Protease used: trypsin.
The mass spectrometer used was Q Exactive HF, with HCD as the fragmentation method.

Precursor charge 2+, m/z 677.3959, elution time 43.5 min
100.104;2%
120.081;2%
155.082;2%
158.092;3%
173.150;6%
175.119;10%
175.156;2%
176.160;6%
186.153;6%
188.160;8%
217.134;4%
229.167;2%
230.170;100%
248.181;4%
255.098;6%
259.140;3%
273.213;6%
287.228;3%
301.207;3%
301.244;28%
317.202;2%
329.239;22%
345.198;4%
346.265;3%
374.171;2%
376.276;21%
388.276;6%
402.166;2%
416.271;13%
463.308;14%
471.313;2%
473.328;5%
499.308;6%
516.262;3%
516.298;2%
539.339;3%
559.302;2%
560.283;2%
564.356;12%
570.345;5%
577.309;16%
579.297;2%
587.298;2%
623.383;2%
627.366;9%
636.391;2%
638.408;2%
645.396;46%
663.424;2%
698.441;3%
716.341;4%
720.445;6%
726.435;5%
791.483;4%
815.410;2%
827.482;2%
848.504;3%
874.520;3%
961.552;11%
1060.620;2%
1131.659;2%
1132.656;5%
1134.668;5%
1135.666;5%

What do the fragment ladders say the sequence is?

The precursor ion (m/z 677.3959, charge 2+) has a neutral mass of 1352.777 Da.

We read the y series from the C-terminus, starting from water plus a proton (19.018):
y1 376.276: +357.258 = K(+229.16)
y2 463.308: +87.032 = S
y3 564.356: +101.048 = T
y4 663.424: +99.068 = V
y5 720.445: +57.021 = G
y6 791.483: +71.038 = A
Last y ion to MH+: 562.30 = a mass that would fit F + W, after taking off the terminal +229.16

b series, reading in from the N-terminus, initial value a proton (1.007):
b1 329.239: +328.232 = V with the terminal +229.16
b2 416.271: +87.032 = S

From b 416.271, y 791.483 and the neutral mass: 147.04 = M(+15.99)

Peptide: [TMT6plex]-VSM[Oxidation]AGVTSK[TMT6plex] | calculated mass: 1352.774 Da.

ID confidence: almost certain, 99%
Ion assignments: 376.276 y1 +K[TMT6plex], 463.308 y2 +S, 564.356 y3 +T, 663.424 y4 +V, 720.445 y5 +G, 791.483 y6 +A, 329.239 b1 +[TMT6plex]-V, 416.271 b2 +S, 874.520 y7-CH4SO, 961.552 y8-CH4SO, 499.308 b3-CH4SO, 570.345 b4-CH4SO, 627.366 b5-CH4SO, 726.435 b6-CH4SO, 827.482 b7-CH4SO, 301.244 a1, 388.276 a2, 645.396 p-CH4SO++, 230.170 cleaved tag